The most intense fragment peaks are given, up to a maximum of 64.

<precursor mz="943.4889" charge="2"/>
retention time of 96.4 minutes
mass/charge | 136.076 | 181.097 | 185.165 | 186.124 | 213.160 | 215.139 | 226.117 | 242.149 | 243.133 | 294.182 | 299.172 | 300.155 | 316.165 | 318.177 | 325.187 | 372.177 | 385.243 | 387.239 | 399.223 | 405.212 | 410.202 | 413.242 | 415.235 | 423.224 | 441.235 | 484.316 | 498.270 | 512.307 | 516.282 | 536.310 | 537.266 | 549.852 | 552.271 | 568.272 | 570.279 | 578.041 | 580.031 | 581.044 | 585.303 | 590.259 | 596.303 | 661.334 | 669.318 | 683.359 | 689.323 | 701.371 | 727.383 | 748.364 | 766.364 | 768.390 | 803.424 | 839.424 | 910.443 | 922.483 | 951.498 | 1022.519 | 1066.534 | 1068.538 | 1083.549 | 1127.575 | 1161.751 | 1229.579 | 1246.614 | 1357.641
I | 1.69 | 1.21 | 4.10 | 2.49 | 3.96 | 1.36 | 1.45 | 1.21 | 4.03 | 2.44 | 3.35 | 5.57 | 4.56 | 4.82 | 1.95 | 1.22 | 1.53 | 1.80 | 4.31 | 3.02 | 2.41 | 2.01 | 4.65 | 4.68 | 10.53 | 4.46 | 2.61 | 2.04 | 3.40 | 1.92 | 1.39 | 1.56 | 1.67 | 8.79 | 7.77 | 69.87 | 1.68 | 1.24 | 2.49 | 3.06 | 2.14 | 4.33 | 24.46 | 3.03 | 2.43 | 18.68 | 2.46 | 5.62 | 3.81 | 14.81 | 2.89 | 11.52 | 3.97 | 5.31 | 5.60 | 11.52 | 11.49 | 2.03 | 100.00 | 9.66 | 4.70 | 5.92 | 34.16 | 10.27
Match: VLEGLQYPFAVTSYGKN (high)
Modified residues: none | Formula: C88H132N20O26 | Monoisotopic mass: 1884.9622 Da | Precursor error: +0.6 ppm | Matched intensity: 55% | Bond coverage: 10 of 16 | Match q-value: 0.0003 | Source protein: Nidogen-1 (Nid1, P10493) | Location: 1144-1160 | Cleavage: one end was not made by the enzyme
Ions assigned: [(318.177, "y3 +GKN"), (568.272, "y5 +SY"), (669.318, "y6 +T"), (768.390, "y7 +V"), (839.424, "y8 +A"), (1083.549, "y10 +PF"), (1246.614, "y11 +Y"), (213.160, "b2 +VL"), (399.223, "b4 +EG"), (512.307, "b5 +L"), (803.424, "b7 +QY"), (1229.579, "y11-NH3"), (1357.641, "y12-NH3"), (185.165, "a2"), (484.316, "a5"), (186.124, "int(GK)"), (215.139, "int(LE-CO)"), (242.149, "int(LQ)"), (243.133, "int(LE)"), (299.172, "int(GLQ)"), (300.155, "int(LEG)"), (316.165, "int(PFA)"), (405.212, "int(LQY)"), (413.242, "int(LEGL)"), (415.235, "int(PFAV)"), (516.282, "int(PFAVT)"), (136.076, "imm. Y")]

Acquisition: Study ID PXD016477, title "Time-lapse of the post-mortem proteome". The sample was prepared from Mus musculus. Conditions of this sample: strain: CBB6F1; material: mandible (dentary); genotype: wild type; treatment: post-mortem at 21 °C; time: 24 h post-mortem. enzyme=trypsin. Acquisition instrument: Q Exactive.